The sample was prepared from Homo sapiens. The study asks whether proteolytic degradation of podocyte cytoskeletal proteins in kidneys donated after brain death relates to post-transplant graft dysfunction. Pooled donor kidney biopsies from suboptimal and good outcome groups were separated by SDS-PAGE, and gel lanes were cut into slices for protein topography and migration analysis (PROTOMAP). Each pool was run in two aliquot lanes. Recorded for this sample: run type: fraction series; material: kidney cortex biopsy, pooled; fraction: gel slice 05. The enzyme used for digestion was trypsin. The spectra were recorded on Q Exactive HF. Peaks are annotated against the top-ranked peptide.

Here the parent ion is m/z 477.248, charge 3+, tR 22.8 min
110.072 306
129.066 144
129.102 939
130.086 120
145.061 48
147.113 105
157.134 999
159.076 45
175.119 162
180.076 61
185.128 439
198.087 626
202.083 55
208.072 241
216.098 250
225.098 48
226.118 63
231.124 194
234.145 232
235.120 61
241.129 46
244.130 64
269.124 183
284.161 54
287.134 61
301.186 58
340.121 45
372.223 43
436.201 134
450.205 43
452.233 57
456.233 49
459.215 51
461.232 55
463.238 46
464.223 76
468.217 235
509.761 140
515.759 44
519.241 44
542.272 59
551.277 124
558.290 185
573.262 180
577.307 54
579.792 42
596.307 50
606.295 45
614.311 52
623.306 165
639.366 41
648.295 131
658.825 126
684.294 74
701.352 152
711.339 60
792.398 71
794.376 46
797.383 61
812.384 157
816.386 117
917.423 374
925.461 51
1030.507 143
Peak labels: 110.072: imm(H); 129.066: int AG; 145.061: int GS; 157.134: a(2); 159.076: int SA; 185.128: b(2); 198.087: int AGS-H2O; 216.098: int AGS; 225.098: int HS; 234.145: y(2); 244.130: int DK; 287.134: y(5)++; 340.121: int HSD; 436.201: y(4); 459.215: y(8)++; 468.217: int DKHS; 515.759: y(9)++; 542.272: y(10)-H2O++; 551.277: y(10)++; 573.262: y(5); 614.311: y(12)-H2O++; 623.306: y(12)++; 658.825: y(13)++; 701.352: y(6); 816.386: y(7); 917.423: y(8); 1030.507: y(9)
Shortlist: {"LAGSALTDKHSDKS": "near certain"}
Mods: none; Theoretical neutral mass: 1428.7209 Da; Matched intensity: 57%; Bonds covered: 10 of 13; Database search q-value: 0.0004; Neutral mass: 1428.722 Da; Stretches of unproven order: G3-S4, S11-D12, K13-S14